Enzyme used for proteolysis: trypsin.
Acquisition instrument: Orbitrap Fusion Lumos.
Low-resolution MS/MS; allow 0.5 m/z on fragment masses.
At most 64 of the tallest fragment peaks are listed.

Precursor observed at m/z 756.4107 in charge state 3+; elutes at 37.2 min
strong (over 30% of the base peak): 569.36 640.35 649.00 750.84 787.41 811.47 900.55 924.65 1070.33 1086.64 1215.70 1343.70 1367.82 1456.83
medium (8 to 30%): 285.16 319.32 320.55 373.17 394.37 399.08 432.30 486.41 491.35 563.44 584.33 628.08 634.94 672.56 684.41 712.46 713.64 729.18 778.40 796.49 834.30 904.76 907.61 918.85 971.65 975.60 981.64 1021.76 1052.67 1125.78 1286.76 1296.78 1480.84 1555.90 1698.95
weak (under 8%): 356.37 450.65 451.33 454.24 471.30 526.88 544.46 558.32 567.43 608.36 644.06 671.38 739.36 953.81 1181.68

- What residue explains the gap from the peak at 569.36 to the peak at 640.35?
  The difference is 70.99, which corresponds to alanine (A), residue mass 71.04.

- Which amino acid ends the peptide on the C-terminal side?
  Arginine (R).

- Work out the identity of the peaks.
  y3 +SGR at 319.32 | y4 +L at 432.30 | y5 +H at 569.36 | y6 +A at 640.35 | y7 +F at 787.41 | y7 2+ at 394.37 | y8 +L at 900.55 | y9 +A at 971.65 | y10 +D at 1086.64 | y11 +E at 1215.70 | y11 2+ at 608.36 | y12 +A at 1286.76 | y12 2+ at 644.06 | y13 +G at 1343.70 | y13 2+ at 672.56 | y14 +L at 1456.83 | y14 2+ at 729.18 | y15 +V at 1555.90 | y15 2+ at 778.40 | y20 2+ at 1021.76 | y21 2+ +P at 1070.33 | b5 at 471.30 | b6 +L at 584.33 | b7 +Q at 712.46 | b8 +V at 811.47 | b9 +L at 924.65 | b10 +G at 981.64 | b10 2+ at 491.35 | b11 +A at 1052.67 | b11 2+ at 526.88 | b12 +E at 1181.68 | b13 +D at 1296.78 | b13 2+ at 649.00 | b14 +A at 1367.82 | b15 +L at 1480.84 | b17 +FA at 1698.95 | b18 2+ +H at 918.85 | y12-H2O 2+ at 634.94 | b5-NH3 at 454.24 | b6-NH3 at 567.43 | b9-NH3 at 907.61 | a3 or y5 2+ at 285.16 | y9 2+ or y14 3+ at 486.41 | b14 2+ or a7 at 684.41 | prec-H2O 3+ at 750.84

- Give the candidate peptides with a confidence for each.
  {"KPSGTLQVLGAEDALFAHLSGR": "confident, 99%"}